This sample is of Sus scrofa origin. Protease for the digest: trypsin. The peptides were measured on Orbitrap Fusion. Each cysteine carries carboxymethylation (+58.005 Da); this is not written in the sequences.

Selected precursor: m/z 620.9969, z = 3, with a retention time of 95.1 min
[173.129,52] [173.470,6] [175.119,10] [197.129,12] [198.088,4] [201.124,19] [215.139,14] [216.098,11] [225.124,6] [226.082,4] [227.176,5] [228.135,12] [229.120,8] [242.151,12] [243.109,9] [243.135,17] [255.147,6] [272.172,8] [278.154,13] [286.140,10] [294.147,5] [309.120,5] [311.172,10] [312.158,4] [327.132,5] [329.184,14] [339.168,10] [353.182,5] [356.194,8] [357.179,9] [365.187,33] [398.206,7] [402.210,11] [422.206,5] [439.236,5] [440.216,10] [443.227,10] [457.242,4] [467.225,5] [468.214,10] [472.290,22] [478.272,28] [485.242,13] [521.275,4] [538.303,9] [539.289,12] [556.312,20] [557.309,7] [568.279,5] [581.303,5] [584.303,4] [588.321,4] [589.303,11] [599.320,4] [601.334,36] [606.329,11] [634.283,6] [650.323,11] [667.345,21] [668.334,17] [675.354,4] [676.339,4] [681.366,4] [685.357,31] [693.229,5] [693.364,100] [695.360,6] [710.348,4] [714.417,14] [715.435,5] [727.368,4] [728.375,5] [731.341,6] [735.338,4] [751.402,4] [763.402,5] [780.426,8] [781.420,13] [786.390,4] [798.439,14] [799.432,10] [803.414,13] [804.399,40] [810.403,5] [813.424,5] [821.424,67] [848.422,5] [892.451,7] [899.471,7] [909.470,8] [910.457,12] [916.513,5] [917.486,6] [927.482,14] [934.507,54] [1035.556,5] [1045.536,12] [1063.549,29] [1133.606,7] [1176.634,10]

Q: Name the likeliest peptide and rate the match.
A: TVQNLEIELQSQLSMK 99%

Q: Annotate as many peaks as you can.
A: 693.36: y6, 821.42: y7, 934.51: y8, 173.13: a2, 804.40: y7-NH3, 365.19: y3, 685.36: b6, 1063.55: y9, 478.27: y4, 667.35: b6-H2O, 556.31: b5, 201.12: b2, 668.33: b6-NH3, 243.14: int(LE), 927.48: b8, 215.14: int(LE-CO), 798.44: b7, 329.18: b3, 803.41: y7-H2O, 278.15: y2, 781.42: b7-NH3, 242.15: int(LQ), 910.46: b8-NH3, 228.14: int(VQ), 1045.54: y9-H2O, 539.29: b5-NH3, 402.21: y7-H2O(2+), 606.33: y5, 589.30: y5-NH3, 216.10: int(QS), 339.17: int(NLE-H2O), 1176.63: y10, 443.23: b4, 311.17: b3-H2O, 243.11: int(QN), 357.18: int(NLE), 538.30: b5-H2O, 909.47: b8-H2O, 780.43: b7-H2O, 356.19: int(QNL), 225.12: int(LE-H2O), 917.49: y8-NH3, 457.24: int(LQSQ), 198.09: int(QS-H2O), 312.16: b3-NH3, 675.35: y6-H2O, 588.32: y5-H2O, 676.34: y6-NH3

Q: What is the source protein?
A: IF rod domain-containing protein (LOC110255312, A0A8D0XUC6), residues 383 to 398 (shared; other genes: 10).